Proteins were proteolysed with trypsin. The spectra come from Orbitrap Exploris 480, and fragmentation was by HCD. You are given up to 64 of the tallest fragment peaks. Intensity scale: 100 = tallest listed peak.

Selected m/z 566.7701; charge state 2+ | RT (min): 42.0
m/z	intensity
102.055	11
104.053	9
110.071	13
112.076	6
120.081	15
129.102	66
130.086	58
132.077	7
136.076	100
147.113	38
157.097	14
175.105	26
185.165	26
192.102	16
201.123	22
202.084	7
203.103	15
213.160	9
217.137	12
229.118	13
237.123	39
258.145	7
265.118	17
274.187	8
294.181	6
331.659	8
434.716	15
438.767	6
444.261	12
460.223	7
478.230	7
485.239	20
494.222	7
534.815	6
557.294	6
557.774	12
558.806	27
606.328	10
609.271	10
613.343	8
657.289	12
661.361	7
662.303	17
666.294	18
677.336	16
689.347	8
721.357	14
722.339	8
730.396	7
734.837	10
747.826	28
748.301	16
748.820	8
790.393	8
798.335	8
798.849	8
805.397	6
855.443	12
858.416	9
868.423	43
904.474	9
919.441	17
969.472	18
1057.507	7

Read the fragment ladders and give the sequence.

The 2+ precursor at m/z 566.7701 corresponds to a neutral mass of 1131.526 Da.

y series, read from the C-terminus, beginning at water plus a proton (19.018):
y1 147.113: +128.095 = K
y? 478.230: +331.117 = a stretch that the mass alone does not identify
y? 606.328: +128.098 = K
y? 721.357: +115.029 = D
y? 868.423: +147.066 = F
y? 969.472: +101.049 = T
Going from the last y ion to the whole peptide (MH+): 163.06 = Y

What the steps support is YTFDK<gap 331.117>K; they leave the rest open.

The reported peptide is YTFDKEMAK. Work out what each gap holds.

- EMA: calculated 331.120, observed 331.117
Peptide mass: 1131.527 Da (calculated).

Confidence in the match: 99%
Peak assignments:
E immonium	102.055
M immonium	104.053
F immonium	120.081
y1-H2O+	129.102
y1-NH3+	130.086
Y immonium	136.076
y1+	147.113
y2-NH3+	201.123
a2+	237.123
int. KE	258.145
b2+	265.118
y7++	434.716
y4-H2O+	460.223
y4+	478.230
y8++	485.239
y5+	606.328
y6+	721.357
y7+	868.423
y8+	969.472